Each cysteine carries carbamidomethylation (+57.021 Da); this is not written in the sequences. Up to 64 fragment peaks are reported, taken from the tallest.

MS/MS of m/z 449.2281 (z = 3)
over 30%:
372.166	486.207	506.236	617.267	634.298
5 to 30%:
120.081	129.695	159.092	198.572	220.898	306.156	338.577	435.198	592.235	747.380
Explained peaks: y5 (634.298), y4 (506.236), y5-NH3 (617.267), b3 (372.166), b4 (486.207), y6 (747.380), y2 (306.156), immonium W (159.092), y3 (435.198)
Best match: NAWNIIQAEMR
Estimated confidence: secure
PTMs: none
Calculated mass: 1344.6609 Da
Precursor mass error: +1.2 ppm
Intensity explained: 75%
Bond coverage: 7 of 10
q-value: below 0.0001
From protein: Tetraspanin-9 (TSPAN9, O75954)
Position in protein: 136-146
Taxon: Homo sapiens
Observed mass: 1344.662 Da
Order not shown by the fragments: N1-W3, M10-R11

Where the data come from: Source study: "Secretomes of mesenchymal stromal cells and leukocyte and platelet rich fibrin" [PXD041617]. Species of origin: Homo sapiens. Sample details: material: L-PRF conditioned medium; extract: conditioned medium, 3 kDa ultrafiltration. Proteolytic enzyme: trypsin. Fragment spectra were generated by HCD and measured on LTQ Orbitrap Elite.